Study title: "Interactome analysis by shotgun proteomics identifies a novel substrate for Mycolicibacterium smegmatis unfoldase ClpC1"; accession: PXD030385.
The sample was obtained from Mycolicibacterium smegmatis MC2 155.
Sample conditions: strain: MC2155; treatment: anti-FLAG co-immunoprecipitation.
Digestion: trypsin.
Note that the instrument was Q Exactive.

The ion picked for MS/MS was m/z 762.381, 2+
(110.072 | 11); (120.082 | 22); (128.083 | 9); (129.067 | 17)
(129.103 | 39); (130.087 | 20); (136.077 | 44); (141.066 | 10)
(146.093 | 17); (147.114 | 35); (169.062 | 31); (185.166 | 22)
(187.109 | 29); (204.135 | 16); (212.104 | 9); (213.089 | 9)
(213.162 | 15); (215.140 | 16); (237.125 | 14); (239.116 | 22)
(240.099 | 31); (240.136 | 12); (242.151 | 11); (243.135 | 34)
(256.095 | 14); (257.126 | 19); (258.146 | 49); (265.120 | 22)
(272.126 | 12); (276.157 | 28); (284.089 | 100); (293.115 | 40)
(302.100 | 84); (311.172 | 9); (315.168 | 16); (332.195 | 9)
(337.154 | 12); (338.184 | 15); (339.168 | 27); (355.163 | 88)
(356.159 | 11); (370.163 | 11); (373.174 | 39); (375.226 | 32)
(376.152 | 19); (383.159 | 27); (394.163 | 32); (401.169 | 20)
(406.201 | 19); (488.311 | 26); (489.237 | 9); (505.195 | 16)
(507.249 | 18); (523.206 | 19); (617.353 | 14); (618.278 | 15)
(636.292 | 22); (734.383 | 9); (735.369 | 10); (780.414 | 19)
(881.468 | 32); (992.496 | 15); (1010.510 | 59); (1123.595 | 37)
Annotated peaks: 147.114 is y1 +K; 276.157 is y2 +E; 375.226 is y3 +V; 488.311 is y4 +L; 617.353 is y5 +E; 780.414 is y6 +Y; 881.468 is y7 +T; 1010.510 is y8 +E; 1123.595 is y9 +I; 302.100 is b3 +EGD; 401.169 is b4 +V; 129.103 is y1-H2O; 130.087 is y1-NH3; 258.146 is y2-H2O; 992.496 is y8-H2O; 169.062 is b2-H2O; 284.089 is b3-H2O; 383.159 is b4-H2O; 373.174 is a4; 185.166 is int VI-CO; 213.162 is int VI; 215.140 is int IE-CO; 237.125 is int TY-CO; 243.135 is int IE; 265.120 is int TY; 272.126 is int GDV; 293.115 is int YE; 376.152 is int ETY-H2O; 394.163 is int ETY; 406.201 is int YEL; 507.249 is int IETY; 523.206 is int ETYE; 136.077 is Imm-Y
Potential peptides:
1. EGDVIETYELVEK (confident)
Modifications: none
Formula: C67H106N14O26
Bonds covered: 10 of 12
Source protein: Translation initiation factor IF-2 (infB, I7FJV9)
Protein's organism: Mycolicibacterium smegmatis
Residues the ladder does not order: E1-D3